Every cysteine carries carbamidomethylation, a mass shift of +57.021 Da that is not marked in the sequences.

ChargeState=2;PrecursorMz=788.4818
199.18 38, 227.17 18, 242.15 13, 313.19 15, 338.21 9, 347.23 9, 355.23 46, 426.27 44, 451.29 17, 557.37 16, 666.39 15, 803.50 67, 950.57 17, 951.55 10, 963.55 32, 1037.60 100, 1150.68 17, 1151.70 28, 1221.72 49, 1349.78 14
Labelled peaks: 347.23 [y3 +SLK]; 803.50 [y7]; 950.57 [y8 +F]; 1037.60 [y9 +S]; 1150.68 [y10 +I]; 1221.72 [y11 +A]; 1349.78 [y12 +Q]; 227.17 [b2 +IL]; 355.23 [b3 +Q]; 426.27 [b4 +A]; 666.39 [y12-H2O++]; 338.21 [b3-NH3]; 199.18 [a2]; 242.15 [LQ internal]; 313.19 [LQA internal]
Proposed peptide: ILQAISFPFLVSLK
Confidence in the match: 99%
Mods: none; Calculated mass: 1574.9436 Da; Backbone bonds with an ion: 7 of 13; Taxon: Nezara viridula; Observed mass: 1574.949 Da

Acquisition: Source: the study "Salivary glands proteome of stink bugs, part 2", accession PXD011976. The sample comes from Nezara viridula. Sample conditions: material: salivary glands; sex and stage: mature female; extract: soluble protein extract, trypsin digest. Enzyme: trypsin. Note that the instrument was Q Exactive Plus.